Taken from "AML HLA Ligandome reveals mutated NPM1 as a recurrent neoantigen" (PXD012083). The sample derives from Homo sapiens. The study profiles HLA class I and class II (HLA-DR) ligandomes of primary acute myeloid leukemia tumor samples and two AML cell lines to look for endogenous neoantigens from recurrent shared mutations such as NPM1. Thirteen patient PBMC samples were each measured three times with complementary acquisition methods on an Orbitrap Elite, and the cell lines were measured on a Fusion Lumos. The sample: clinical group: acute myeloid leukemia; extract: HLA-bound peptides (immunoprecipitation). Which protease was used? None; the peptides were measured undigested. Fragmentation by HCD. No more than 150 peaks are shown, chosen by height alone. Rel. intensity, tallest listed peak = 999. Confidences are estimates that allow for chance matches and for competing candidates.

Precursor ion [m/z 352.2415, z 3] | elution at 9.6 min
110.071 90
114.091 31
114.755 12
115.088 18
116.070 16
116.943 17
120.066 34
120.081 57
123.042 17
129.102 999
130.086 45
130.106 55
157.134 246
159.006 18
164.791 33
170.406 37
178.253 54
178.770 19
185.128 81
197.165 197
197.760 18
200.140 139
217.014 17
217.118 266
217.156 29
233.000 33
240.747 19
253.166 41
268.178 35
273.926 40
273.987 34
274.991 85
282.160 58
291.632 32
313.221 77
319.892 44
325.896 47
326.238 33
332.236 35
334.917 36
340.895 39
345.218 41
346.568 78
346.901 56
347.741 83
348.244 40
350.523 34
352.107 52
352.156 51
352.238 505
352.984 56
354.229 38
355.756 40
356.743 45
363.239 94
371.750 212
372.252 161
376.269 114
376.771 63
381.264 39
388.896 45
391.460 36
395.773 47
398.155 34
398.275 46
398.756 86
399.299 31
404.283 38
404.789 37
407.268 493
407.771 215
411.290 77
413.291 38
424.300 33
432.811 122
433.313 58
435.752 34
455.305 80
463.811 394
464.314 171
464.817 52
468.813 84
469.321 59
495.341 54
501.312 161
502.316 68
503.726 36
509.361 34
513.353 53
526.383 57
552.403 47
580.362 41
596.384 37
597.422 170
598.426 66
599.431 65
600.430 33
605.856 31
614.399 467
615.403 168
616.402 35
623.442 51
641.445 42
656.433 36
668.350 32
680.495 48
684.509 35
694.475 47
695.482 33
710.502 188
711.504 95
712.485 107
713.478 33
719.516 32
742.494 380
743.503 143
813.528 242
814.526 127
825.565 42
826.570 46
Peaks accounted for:
120.066,y1 +T
217.118,y2 +P
501.312,y4 +RK
614.399,y5 +I
742.494,y6 +K
371.750,y6 2+
813.528,y7 +A
407.268,y7 2+
463.811,y8 2+ +L
313.221,b3 +KLA
710.502,b6 +KIR
355.756,b6 2+
596.384,y5-H2O
363.239,y6-NH3 2+
398.756,y7-NH3 2+
411.290,b7-NH3 2+
346.568,precursor-NH3 3+
352.238,precursor 3+
157.134,LA-CO internal
185.128,LA internal
200.140,AK internal
469.321,AKIR internal
495.341,IRKP internal
526.383,KIRK internal
346.901,precursor-NH3 3+ 13C
372.252,y6 2+ 13C
407.771,y7 2+ 13C
464.314,y8 2+ 13C
464.817,y8 2+ 13C2
502.316,y4 13C
615.403,y5 13C
616.402,y5 13C2
711.504,b6 13C
743.503,y6 13C
814.526,y7 13C
Match: KLAKIRKPT
Assignment confidence: confident
Modifications: none; Molecular formula: C48H91N15O11; Matched intensity: 54%; Measured neutral mass: 1053.703 Da; Order taken from the database: none